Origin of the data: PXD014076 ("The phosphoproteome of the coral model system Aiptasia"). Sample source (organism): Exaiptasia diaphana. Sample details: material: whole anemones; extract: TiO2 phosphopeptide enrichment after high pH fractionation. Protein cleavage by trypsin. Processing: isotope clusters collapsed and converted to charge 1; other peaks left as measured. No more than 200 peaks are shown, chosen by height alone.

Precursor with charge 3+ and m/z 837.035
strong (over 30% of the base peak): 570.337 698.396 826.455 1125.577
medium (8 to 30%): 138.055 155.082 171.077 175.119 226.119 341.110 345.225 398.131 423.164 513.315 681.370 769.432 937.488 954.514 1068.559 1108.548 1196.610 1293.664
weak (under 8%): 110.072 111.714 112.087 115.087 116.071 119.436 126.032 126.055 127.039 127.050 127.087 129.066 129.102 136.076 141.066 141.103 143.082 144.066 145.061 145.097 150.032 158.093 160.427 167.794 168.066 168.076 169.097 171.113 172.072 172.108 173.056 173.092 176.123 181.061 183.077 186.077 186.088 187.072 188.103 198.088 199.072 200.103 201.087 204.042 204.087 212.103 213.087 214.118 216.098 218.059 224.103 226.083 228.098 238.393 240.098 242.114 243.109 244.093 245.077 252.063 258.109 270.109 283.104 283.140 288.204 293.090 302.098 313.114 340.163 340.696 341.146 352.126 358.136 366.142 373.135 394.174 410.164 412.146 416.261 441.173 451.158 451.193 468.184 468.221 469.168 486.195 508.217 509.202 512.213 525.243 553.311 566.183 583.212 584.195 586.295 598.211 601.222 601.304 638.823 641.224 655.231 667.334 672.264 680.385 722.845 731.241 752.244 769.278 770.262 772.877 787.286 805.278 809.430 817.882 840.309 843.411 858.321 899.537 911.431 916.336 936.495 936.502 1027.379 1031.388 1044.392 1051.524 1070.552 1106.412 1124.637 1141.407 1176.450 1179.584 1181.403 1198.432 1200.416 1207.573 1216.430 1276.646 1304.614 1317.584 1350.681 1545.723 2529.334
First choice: NGAN(+0.98)GADGEAGEDGPAGNQGAQGPAGLR [fair]; or N(+0.98)GANGADGEAGEDGPAGNQGAQGPAGLR [speculative]
Fragment matches for the first candidate:
- y1, 175.119
- y2, 288.204
- y3, 345.225
- y4, 416.261
- y5, 513.315
- y6, 570.337
- y7, 698.396
- y8, 769.432
- y9, 826.455
- y10, 954.514
- y11, 1068.559
- y12, 1125.577
- y13, 1196.610
- y14, 1293.664
- y15, 1350.681
- b2, 172.072
- b3, 243.109
- b4, 358.136
- b6, 486.195
- b7, 601.222
- b9, 787.286
- b10, 858.321
- b12, 1044.392
- b14, 1216.430
- y1-NH3, 158.093
- y6-NH3, 553.311
- y7-NH3, 681.370
- y9-NH3, 809.430
- y10-NH3, 937.488
- y11-NH3, 1051.524
- y12-NH3, 1108.548
- y13-NH3, 1179.584
- y14-NH3, 1276.646
- y14-NH3²⁺, 638.823
- y15-NH3²⁺, 667.334
- y18-NH3²⁺, 817.882
- b3-NH3, 226.083
- b4-NH3, 341.110
- b5-NH3, 398.131
- b6-H2O, 468.184
- b6-NH3, 469.168
- b7-H2O, 583.212
- b7-NH3, 584.195
- b9-H2O, 769.278
- b9-NH3, 770.262
- b10-H2O, 840.309
- b13-H2O, 1141.407
- b14-H2O, 1198.432
- internal GP-CO, 127.087
- internal GA, 129.066
- internal PA-CO, 141.103
- internal N(+0.98)G-CO, 145.061
- internal GP, 155.082
- internal PA, 169.097
- internal GL, 171.113
- internal AQ-CO, 172.108
- internal N(+0.98)G, 173.056
- internal EA-CO, 173.092
- internal EA-H2O, 183.077
- internal QG, 186.088
- internal AN(+0.98), 187.072
- internal AQ, 200.103
- internal EA, 201.087
- internal GPA, 226.119
- internal GEA-H2O, 240.098
- internal GAN(+0.98), 244.093
- internal ED, 245.077
- internal GEA, 258.109
- internal DGP, 270.109
- internal QGP, 283.140
- internal DGE, 302.098
- internal PAGN, 340.163
- internal DGPA, 341.146
- internal ADGE, 373.135
- internal PAGNQ, 468.221
- internal PAGNQG, 525.243
- immonium R-NH3, 112.087
- y1 M+1, 176.123